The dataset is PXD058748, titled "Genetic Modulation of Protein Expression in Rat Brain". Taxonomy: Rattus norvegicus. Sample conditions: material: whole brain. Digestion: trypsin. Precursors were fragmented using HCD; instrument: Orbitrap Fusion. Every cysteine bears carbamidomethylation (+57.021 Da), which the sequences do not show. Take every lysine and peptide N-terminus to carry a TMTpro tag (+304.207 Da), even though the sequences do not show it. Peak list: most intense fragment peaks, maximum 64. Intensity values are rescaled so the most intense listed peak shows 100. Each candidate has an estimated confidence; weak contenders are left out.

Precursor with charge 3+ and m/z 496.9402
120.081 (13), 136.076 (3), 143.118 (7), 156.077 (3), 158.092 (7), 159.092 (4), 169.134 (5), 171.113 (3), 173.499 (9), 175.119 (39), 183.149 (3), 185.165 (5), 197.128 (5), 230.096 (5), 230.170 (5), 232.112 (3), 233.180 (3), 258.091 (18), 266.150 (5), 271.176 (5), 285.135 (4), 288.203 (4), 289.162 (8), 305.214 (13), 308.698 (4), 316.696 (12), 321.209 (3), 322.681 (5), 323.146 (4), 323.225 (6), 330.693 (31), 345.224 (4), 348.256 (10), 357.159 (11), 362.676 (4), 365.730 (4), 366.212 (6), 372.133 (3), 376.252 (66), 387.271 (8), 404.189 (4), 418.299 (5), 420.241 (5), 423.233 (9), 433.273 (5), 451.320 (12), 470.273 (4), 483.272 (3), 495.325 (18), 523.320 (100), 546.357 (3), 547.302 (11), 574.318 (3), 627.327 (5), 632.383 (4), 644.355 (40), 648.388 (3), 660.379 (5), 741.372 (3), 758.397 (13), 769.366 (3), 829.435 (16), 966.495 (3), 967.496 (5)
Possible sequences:
- AFHANPCVLR 99%
Molecular formula: C60[13C]7H106N18[15N]2O16S
Theoretical neutral mass: 1487.7992 Da
Mass error: -0.3 ppm
Bonds covered: 9 of 9
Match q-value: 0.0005
Observed mass: 1487.799 Da
Labelled peaks:
120.081 13 imm(F)
136.076 3 unassigned
143.118 7 unassigned
156.077 3 unassigned
158.092 7 y1-NH3+
159.092 4 unassigned
169.134 5 unassigned
171.113 3 unassigned
173.499 9 unassigned
175.119 39 y1+
183.149 3 unassigned
185.165 5 unassigned
197.128 5 unassigned
230.096 5 int(PC-CO)
230.170 5 unassigned
232.112 3 unassigned
233.180 3 unassigned
258.091 18 int(PC)
266.150 5 unassigned
271.176 5 y2-NH3+
285.135 4 int(FH)
288.203 4 y2+
289.162 8 unassigned
305.214 13 intact tag
308.698 4 unassigned
316.696 12 unassigned
321.209 3 unassigned
322.681 5 y5++
323.146 4 int(HAN)
323.225 6 unassigned
330.693 31 b3++
345.224 4 unassigned
348.256 10 a1+
357.159 11 int(PCV)
362.676 4 unassigned
365.730 4 unassigned
366.212 6 b4++
372.133 3 int(NPC)
376.252 66 b1+
387.271 8 y3+
404.189 4 unassigned
418.299 5 unassigned
420.241 5 unassigned
423.233 9 b5++
433.273 5 unassigned
451.320 12 unassigned
470.273 4 unassigned
483.272 3 unassigned
495.325 18 a2+
523.320 100 b2+
546.357 3 unassigned
547.302 11 y4+
574.318 3 unassigned
627.327 5 y5-NH3+
632.383 4 a3+
644.355 40 y5+
648.388 3 unassigned
660.379 5 b3+
741.372 3 y6-NH3+
758.397 13 y6+
769.366 3 unassigned
829.435 16 y7+
966.495 3 y8+
967.496 5 unassigned